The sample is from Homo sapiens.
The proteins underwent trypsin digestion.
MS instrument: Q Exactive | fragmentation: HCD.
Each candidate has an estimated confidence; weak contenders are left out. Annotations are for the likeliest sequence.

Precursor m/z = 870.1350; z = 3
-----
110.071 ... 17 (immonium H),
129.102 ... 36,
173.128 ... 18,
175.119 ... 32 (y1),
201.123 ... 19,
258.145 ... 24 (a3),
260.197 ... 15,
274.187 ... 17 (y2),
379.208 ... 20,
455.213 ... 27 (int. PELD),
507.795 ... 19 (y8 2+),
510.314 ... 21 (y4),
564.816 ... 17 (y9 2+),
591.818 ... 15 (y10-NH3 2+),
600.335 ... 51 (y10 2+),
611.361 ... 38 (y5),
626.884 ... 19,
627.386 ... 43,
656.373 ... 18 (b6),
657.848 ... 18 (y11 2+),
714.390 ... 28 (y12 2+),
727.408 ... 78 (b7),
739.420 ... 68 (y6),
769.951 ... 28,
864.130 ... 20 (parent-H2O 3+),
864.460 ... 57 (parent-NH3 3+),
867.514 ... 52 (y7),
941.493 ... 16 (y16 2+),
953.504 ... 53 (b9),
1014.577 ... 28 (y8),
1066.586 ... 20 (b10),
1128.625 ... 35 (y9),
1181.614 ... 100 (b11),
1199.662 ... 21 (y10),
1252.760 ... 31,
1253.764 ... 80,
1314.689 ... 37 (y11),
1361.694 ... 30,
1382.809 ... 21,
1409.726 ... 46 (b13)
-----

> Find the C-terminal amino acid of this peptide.
Arginine, symbol R.

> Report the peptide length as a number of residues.
23 residues long.

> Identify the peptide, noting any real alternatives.
AVDRLTAPELDIDANFKQTHVVR (99%)

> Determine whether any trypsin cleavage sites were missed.
2: after R4 and K17.

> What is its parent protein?
Titin (TTN, Q8WZ42), residues 29275 to 29297.